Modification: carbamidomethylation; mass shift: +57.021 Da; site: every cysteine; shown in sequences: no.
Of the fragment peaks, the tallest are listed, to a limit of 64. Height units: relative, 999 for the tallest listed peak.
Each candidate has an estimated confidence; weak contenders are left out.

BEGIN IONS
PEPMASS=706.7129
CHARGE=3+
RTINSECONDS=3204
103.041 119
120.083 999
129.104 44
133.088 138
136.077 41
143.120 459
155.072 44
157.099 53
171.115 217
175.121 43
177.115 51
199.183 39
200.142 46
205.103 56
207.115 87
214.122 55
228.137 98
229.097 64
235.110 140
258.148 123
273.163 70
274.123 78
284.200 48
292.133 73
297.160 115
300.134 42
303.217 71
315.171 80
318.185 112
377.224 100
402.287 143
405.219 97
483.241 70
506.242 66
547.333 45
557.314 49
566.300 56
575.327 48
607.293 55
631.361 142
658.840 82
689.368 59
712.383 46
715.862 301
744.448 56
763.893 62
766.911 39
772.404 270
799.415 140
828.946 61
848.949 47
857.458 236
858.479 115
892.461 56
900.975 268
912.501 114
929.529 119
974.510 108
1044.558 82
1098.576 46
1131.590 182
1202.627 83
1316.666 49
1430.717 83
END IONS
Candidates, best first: {"GLFSGLINNASDANINDVRK": 0.99}
PTMs: none
Matched intensity: 79%
Cleavages seen: 15 of 19
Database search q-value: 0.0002
Source protein: PH domain-containing protein (RAK27_10645, A0AAW9K052)
Residues: 2-21
Observed mass: 2117.117 Da
Order taken from the database: G1-L2, A13-N14, N16-D17, R19-K20
Assignments:
- imm(F), 120.08
- y1-H2O, 129.10
- a2, 143.12
- b2, 171.12
- int. IN-CO, 200.14
- int. FS-CO, 207.12
- int. IN, 228.14
- int. NN, 229.10
- int. FS, 235.11
- int. SGL, 258.15
- int. FSG-H2O, 274.12
- int. GLI, 284.20
- int. FSG, 292.13
- int. NNA, 300.13
- y2, 303.22
- b3, 318.19
- a4, 377.22
- y3, 402.29
- b4, 405.22
- a6, 547.33
- b6-H2O, 557.31
- y10++, 566.30
- b6, 575.33
- y5, 631.36
- y12++, 658.84
- y13++, 715.86
- y6, 744.45
- y14-NH3++, 763.89
- y14++, 772.40
- y15++, 828.95
- y16-NH3++, 848.95
- y16++, 857.46
- y17-NH3++, 892.46
- y17++, 900.98
- y8-NH3, 912.50
- y8, 929.53
- y18++, 974.51
- y9, 1044.56
- y10, 1131.59
- y11, 1202.63
- y12, 1316.67
- y13, 1430.72

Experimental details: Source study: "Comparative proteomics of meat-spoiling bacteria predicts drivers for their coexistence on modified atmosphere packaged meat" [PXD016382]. Sample details: material: bacterial cells; medium: meat simulation medium; time: exponential growth phase. The protease used was trypsin. The peptide ions were fragmented by HCD; the mass spectrometer was Q Exactive HF-X.